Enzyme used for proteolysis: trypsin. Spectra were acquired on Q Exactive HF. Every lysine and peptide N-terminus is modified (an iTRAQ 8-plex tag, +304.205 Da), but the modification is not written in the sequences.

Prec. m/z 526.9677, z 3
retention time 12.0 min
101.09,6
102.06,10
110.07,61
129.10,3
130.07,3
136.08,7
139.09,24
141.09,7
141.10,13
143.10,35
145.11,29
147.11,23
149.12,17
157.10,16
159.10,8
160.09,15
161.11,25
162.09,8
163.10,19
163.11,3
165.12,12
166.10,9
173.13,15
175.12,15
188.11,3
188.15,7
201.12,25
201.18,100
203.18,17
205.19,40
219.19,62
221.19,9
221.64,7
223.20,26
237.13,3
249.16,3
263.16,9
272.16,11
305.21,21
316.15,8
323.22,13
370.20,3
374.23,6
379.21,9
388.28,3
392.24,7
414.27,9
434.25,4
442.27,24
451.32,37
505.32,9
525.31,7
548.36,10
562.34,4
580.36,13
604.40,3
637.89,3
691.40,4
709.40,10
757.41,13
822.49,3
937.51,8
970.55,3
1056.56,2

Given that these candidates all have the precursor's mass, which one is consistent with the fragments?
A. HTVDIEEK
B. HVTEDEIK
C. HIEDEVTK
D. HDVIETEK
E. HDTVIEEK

HTVDIEEK, candidate A.

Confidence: 99%
Ions assigned: imm E = 102.06 | imm H = 110.07 | b1++ = 221.64 | b2-H2O++ = 263.16 | b2++ = 272.16 | whole tag = 305.21 | TVD internal = 316.15 | b4-H2O++ = 370.20 | b4++ = 379.21 | a1 = 414.27 | b1 = 442.27 | y1 = 451.32 | b2-H2O = 525.31 | y2-H2O = 562.34 | y2 = 580.36 | y3 = 709.40 | b4 = 757.41 | y4 = 822.49 | y5 = 937.51